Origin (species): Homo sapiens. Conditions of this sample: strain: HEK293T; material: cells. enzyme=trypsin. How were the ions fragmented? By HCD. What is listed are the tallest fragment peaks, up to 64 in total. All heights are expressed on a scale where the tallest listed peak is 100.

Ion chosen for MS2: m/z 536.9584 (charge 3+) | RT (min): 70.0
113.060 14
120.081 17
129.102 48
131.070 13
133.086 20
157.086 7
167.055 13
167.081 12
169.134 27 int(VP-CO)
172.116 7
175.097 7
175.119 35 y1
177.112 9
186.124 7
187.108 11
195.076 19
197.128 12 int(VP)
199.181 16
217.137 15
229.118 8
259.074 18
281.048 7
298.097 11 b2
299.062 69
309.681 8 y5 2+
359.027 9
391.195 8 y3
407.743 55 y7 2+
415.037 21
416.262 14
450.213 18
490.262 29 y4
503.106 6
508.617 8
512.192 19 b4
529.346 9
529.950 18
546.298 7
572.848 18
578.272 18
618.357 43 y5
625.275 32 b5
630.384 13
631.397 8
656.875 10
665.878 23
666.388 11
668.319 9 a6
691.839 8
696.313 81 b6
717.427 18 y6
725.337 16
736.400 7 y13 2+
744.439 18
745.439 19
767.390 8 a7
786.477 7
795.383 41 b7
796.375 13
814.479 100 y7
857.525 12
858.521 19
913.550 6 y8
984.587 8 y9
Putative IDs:
1. HC[+57.0215]DVLAVPVKVTDR 99%
PTMs: carbamidomethylation on C2
Elemental formula: C69H117N21O21S
Precursor mass error: +5.0 ppm
Matched intensity: 46%
Source protein: Zinc finger CCHC domain-containing protein 3 (ZCCHC3, Q9NUD5)
Position in protein: 276-289
Organism: Homo sapiens
Observed mass: 1607.853 Da
Order not fixed by the main ion series: D3-V4, T12-D13
Further peaks fit a co-eluting peptide: QM[+15.9949]ADTGKLNTLLQR, charge 3, m/z 535.62; its peaks: y3 416.262, y4 529.346, y6 744.439, y7 857.525